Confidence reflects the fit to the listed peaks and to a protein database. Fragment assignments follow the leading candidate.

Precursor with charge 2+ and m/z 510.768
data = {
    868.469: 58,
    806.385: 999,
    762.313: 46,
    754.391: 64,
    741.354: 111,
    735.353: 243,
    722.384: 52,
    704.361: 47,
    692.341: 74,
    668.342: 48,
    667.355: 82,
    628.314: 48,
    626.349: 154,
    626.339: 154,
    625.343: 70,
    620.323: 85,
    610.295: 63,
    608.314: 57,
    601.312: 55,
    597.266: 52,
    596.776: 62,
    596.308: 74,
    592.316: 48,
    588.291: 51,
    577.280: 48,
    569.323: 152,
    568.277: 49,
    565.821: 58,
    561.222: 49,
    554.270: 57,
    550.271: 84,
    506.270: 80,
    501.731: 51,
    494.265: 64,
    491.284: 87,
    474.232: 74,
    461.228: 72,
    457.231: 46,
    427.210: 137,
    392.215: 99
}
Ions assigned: y_4 at 392.215, y_5 at 491.284, y_6 at 620.323, y_7 at 735.353, y_8 at 806.385
Possible identities:
  TIADEVGTSK, probability 0.99
Modified residues: none
Formula: C42H73N11O18
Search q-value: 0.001
Residues the ladder does not order: T1-I2, G7-K10

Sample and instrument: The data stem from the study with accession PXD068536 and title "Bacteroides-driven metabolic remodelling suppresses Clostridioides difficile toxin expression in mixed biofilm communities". The sample material stems from Phocaeicola dorei CL02T00C15. Sample details: strain: CL02T00C15; medium: SAB+ broth. Proteins were proteolysed with trypsin. For these measurements the instrument was timsTOF Pro.